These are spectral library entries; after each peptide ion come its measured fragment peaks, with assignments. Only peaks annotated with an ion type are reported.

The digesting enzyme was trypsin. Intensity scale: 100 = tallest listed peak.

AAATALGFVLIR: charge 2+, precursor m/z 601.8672
120.081	11	imm. F
143.082	51	b_2+
145.097	13	internal AT-CO
155.082	12	internal AT-H2O
173.092	19	internal AT
175.119	33	y_1+
214.119	22	b_3+
226.119	31	internal AAT-H2O
244.129	10	internal AAT
271.177	7	y_2-NH3+
288.203	9	y_2+
297.156	33	b_4-H2O+
304.166	10	internal GFV
315.167	17	b_4+
368.193	17	b_5-H2O+
384.262	7	y_3-NH3+
386.202	6	b_5+
401.287	10	y_3+
417.250	8	internal LGFV
500.356	11	y_4+
647.424	17	y_5+
704.445	100	y_6+
817.529	64	y_7+
888.566	44	y_8+
989.614	24	y_9+
1060.653	12	y_10+
Estimated confidence: confident

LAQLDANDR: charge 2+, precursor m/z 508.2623
157.134	66	a_2+
175.119	96	y_1+
185.129	47	b_2+
200.103	27	internal AQ
290.146	12	y_2+
313.187	28	b_3+
404.189	22	y_3+
407.196	56	y_7-H2O++
475.226	89	y_4+
590.252	100	y_5+
703.336	89	y_6+
814.369	34	y_7-NH3+
831.394	36	y_7+
902.431	34	y_8+
Estimated confidence: confident

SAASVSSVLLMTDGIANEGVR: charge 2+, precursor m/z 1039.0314
159.076	28	b_2+
175.119	38	y_1+
187.108	11	internal SV
230.113	23	b_3+
256.129	17	internal SVS-H2O
274.140	12	internal SVS
299.135	48	b_4-H2O+
317.146	20	b_4+
331.208	35	y_3+
398.203	35	b_5-H2O+
416.213	9	b_5+
460.253	9	y_4+
485.234	13	b_6-H2O+
572.268	9	b_7-H2O+
574.294	15	y_5+
645.331	34	y_6+
671.334	12	b_8-H2O+
758.416	8	y_7+
815.436	100	y_8+
930.466	25	y_9+
1031.511	57	y_10+
1162.552	81	y_11+
1275.635	68	y_12+
1388.720	75	y_13+
1487.800	15	y_14+
1574.816	16	y_15+
1661.853	33	y_16+
Estimated confidence: confident

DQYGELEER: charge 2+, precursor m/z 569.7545
136.076	100	imm. Y
158.093	8	y_1-NH3+
175.119	39	y_1+
216.098	9	a_2+
226.081	13	b_2-H2O+
227.066	29	b_2-NH3+
244.093	74	b_2+
287.136	7	y_2-NH3+
304.162	31	y_2+
350.134	9	internal YGE
433.205	14	y_3+
546.289	30	y_4+
675.333	10	y_5+
732.352	87	y_6+
895.416	87	y_7+
Estimated confidence: confident

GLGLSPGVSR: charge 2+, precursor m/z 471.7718
143.118	70	a_2+
157.108	9	y_1-H2O+
158.092	22	y_1-NH3+
171.113	34	b_2+
175.119	100	y_1+
228.134	30	b_3+
258.149	17	y_5++
418.241	8	y_4+
515.293	54	y_5+
602.325	54	y_6+
772.431	47	y_8+
Estimated confidence: confident

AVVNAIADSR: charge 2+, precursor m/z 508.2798
143.118	62	a_2+
157.133	9	internal AI-CO
158.093	14	y_1-NH3+
171.113	59	b_2+
175.119	48	y_1+
185.128	12	internal AI
214.119	17	internal VN
256.166	8	internal AIA
262.151	100	y_2+
285.156	13	internal VNA
377.176	8	y_3+
448.214	22	y_4+
561.299	26	y_5+
632.336	28	y_6+
746.378	45	y_7+
845.449	28	y_8+
Estimated confidence: confident